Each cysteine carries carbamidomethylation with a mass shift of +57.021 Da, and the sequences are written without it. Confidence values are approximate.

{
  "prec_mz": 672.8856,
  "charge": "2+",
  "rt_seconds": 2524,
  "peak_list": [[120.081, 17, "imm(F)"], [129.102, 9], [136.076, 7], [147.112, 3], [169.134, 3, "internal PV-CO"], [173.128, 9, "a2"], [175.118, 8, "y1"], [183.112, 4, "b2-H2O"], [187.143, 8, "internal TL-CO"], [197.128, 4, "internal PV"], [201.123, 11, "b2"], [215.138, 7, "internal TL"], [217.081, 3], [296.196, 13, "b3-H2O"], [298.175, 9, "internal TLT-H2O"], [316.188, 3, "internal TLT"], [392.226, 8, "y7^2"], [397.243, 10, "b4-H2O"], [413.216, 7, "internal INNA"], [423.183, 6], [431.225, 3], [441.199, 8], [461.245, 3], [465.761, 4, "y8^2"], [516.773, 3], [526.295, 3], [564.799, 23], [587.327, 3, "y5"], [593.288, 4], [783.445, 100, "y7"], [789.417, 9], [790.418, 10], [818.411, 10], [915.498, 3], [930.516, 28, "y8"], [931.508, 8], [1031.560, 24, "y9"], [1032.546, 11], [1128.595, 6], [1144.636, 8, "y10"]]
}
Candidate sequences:
1. VTLTFPVINNAR - near certain, 99%
Monoisotopic mass: 1343.7561 Da
Matched intensity: 69%
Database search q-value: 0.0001
Protein: 6-phosphogluconolactonase (NEZAVI_LOCUS2909, A0A9P0E700)
Observed mass: 1343.757 Da
Residues the ladder does not order: V1-T2, P6-V7, I8-A11

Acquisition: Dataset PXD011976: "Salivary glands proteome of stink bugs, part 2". Sample from Nezara viridula. Recorded for this sample: material: salivary glands; sex and stage: mature female; extract: soluble protein extract, trypsin digest. Peptides were generated by digestion with trypsin. Data acquired on Q Exactive Plus.